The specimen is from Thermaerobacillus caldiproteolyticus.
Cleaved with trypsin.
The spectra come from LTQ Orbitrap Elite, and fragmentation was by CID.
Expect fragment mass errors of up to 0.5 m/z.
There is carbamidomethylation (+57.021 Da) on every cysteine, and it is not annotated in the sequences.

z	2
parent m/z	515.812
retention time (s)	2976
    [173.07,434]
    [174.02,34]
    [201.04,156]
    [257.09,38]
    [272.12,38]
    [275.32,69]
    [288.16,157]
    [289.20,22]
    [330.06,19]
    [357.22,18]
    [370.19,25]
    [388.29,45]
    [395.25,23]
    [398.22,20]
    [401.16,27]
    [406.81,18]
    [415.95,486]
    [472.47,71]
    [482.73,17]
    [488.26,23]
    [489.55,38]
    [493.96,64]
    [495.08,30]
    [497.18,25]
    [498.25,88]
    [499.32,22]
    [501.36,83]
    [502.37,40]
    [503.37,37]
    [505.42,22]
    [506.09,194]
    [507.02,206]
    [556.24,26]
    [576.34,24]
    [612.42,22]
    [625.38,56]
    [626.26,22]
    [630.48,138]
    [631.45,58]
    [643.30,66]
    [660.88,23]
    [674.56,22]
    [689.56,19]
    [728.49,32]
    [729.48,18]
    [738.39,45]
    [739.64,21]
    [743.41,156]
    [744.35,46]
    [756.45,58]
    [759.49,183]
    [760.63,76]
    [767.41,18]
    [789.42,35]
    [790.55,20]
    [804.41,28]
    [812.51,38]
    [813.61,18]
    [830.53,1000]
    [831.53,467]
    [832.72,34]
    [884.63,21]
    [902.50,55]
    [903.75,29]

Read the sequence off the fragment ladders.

The precursor ion at m/z 515.812 carries charge 2+, so its neutral mass is 1029.609 Da.

Here is the y series, read from the C-terminus and starting from water plus a proton (19.018):
y2 275.32: +256.30 = possibly K/Q + K/Q
y3 388.29: +112.97 = L/I
y4 501.36: +113.07 = L/I
y5 630.48: +129.12 = E
y6 759.49: +129.01 = E
y7 830.53: +71.04 = A
Gap between the last y ion and the whole peptide (MH+): 200.09 = a gap that may be A + E, or L/I + S, or T + V (this step gives no order)

We read the b series from the N-terminus, starting from a proton (1.007):
b2 201.04: +200.03 = a gap that may be A + E, or L/I + S, or T + V (this step gives no order)
b3 272.12: +71.08 = A
b4 401.16: +129.04 = E
b6 643.30: +242.14 = a gap that may be E + L/I, or K/Q + N (this step gives no order)
b7 756.45: +113.15 = L/I
b8 884.63: +128.18 = K/Q
From the end of the b ladder to the whole peptide (MH+, less water): 127.98 = K/Q

So far the sequence reads [200.03 Da]AEELL(K/Q)(K/Q), with masses in place of the unread parts. I and L are not distinguished.

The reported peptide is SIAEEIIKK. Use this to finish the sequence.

SI weighs 200.116, for the gap of 200.03.
Whole peptide: calculated 1029.607 Da, measured 1029.609.

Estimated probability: 0.99
Fragment matches:
275.32	y2
388.29	y3
501.36	y4
630.48	y5
759.49	y6
830.53	y7
415.95	y7++
201.04	b2
272.12	b3
401.16	b4
643.30	b6
756.45	b7
884.63	b8
612.42	y5-H2O
812.51	y7-H2O
625.38	b6-H2O
738.39	b7-H2O
173.07	a2
728.49	a7
507.02	precursor-H2O++
626.26	b6-H2O M+1
631.45	y5 M+1
760.63	y6 M+1
813.61	y7-H2O M+1
831.53	y7 M+1